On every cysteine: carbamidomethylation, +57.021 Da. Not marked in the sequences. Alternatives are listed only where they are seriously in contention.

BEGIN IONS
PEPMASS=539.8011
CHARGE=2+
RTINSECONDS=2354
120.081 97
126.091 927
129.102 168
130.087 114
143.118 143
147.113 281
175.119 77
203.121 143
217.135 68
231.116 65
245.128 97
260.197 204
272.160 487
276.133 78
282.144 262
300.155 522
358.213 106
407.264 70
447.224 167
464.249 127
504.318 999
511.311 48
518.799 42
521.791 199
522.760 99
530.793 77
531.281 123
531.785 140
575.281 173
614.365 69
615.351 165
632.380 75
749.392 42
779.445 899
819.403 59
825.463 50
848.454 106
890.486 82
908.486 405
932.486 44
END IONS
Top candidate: [+42.0106]-KEFQPFLK
Certainty: probable
PTMs: acetylation on the N-terminus; Theoretical neutral mass: 1077.5859 Da; Share of listed intensity explained: 71%; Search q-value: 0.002; Observed mass: 1077.588 Da
Fragment matches:
120.081,imm F
129.102,y1-H2O
130.087,y1-NH3
143.118,a1
147.113,y1
217.135,int. PF-CO
245.128,int. PF
260.197,y2
272.160,a2
276.133,int. FQ
282.144,b2-H2O
300.155,b2
358.213,int. PFL
407.264,y3
447.224,b3
504.318,y4
530.793,p-H2O 2+
575.281,b4
615.351,y5-NH3
632.380,y5
779.445,y6
819.403,b6
908.486,y7
932.486,b7

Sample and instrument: Conditions of this sample: run type: standard; material: synthetic tryptic peptide pool. The peptide ions were fragmented by HCD; the mass spectrometer was Orbitrap Fusion ETD. The sample consists of synthetic peptides.